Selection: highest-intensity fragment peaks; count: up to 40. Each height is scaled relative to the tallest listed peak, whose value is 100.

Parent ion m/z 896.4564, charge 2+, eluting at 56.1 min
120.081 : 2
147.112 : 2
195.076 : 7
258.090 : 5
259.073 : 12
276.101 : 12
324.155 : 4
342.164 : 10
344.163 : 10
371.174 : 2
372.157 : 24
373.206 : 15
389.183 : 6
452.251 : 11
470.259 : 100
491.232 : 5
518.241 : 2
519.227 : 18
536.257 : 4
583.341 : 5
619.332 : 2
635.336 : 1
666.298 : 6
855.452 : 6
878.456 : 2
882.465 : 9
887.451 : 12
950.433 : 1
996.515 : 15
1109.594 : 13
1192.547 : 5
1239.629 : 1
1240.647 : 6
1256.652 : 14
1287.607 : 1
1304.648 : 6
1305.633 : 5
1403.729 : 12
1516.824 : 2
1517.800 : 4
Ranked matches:
1. QM[+15.9949]IFFLNGNQLPPEK	0.99
Monoisotopic mass: 1790.9025 Da
Explained intensity: 86%
Bonds covered: 10 of 14
Organism: Homo sapiens
Precursor neutral mass: 1790.898 Da
Marked peaks: 147.112 = y1+; 373.206 = y3+; 470.259 = y4+; 583.341 = y5+; 882.465 = y8+; 996.515 = y9+; 1109.594 = y10+; 1256.652 = y11+; 1403.729 = y12+; 1516.824 = y13+; 276.101 = b2+; 389.183 = b3+; 536.257 = b4+; 452.251 = y4-H2O+; 1239.629 = y11-NH3+; 258.090 = b2-H2O+; 259.073 = b2-NH3+; 371.174 = b3-H2O+; 372.157 = b3-NH3+; 518.241 = b4-H2O+; 519.227 = b4-NH3+; 666.298 = b5-NH3+; 950.433 = b8-NH3+; 1192.547 = b10-NH3+; 1304.648 = b11-H2O+; 1305.633 = b11-NH3+; 887.451 = precursor-H2O++; 324.155 = PPE internal; 120.081 = immonium F

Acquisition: The sample was prepared from Homo sapiens. Enzyme used for proteolysis: trypsin. Fragmentation was carried out by HCD.